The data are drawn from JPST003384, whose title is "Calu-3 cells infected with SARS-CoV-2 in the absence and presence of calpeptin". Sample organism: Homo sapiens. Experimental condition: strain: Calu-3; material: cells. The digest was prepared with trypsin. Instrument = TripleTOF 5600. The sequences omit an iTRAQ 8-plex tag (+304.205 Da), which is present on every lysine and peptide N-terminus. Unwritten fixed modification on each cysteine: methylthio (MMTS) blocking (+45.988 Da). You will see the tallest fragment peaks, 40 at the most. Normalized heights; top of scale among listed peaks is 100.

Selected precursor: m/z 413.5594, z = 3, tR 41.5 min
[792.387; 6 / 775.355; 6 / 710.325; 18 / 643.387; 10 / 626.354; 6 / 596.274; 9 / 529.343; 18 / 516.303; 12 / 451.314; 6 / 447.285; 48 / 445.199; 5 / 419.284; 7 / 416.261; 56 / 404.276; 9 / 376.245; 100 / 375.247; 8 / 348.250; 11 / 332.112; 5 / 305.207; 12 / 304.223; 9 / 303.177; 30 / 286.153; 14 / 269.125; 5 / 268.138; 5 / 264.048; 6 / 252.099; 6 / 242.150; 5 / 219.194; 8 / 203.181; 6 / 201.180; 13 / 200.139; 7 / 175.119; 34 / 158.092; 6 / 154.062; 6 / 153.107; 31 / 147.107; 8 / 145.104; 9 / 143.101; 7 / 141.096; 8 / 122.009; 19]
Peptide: AACNLLQR - 0.99
Modifications: only the fixed ones
Theoretical neutral mass: 1237.6578 Da
Mass error: -1.2 ppm
Source protein: ATP-dependent 6-phosphofructokinase, platelet type (PFKP, Q01813)
Protein positions: 110-117
Order not fixed by the main ion series: none
Fragment ions:
[792.387; 6 = y6 / 775.355; 6 = y6-17 / 710.325; 18 = b4 / 643.387; 10 = y5 / 626.354; 6 = y5-17 / 596.274; 9 = b3 / 529.343; 18 = y4 / 516.303; 12 = unknown / 451.314; 6 = unknown / 447.285; 48 = b2 / 445.199; 5 = unknown / 419.284; 7 = unknown / 416.261; 56 = y3 / 404.276; 9 = unknown / 376.245; 100 = b1 / 375.247; 8 = unknown / 348.250; 11 = a1 / 332.112; 5 = unknown / 305.207; 12 = unknown / 304.223; 9 = unknown / 303.177; 30 = y2 / 286.153; 14 = y2-17 / 269.125; 5 = unknown / 268.138; 5 = unknown / 264.048; 6 = CN internal / 252.099; 6 = unknown / 242.150; 5 = LQ internal / 219.194; 8 = unknown / 203.181; 6 = unknown / 201.180; 13 = unknown / 200.139; 7 = unknown / 175.119; 34 = y1 / 158.092; 6 = y1-17 / 154.062; 6 = unknown / 153.107; 31 = unknown / 147.107; 8 = unknown / 145.104; 9 = unknown / 143.101; 7 = unknown / 141.096; 8 = unknown / 122.009; 19 = unknown]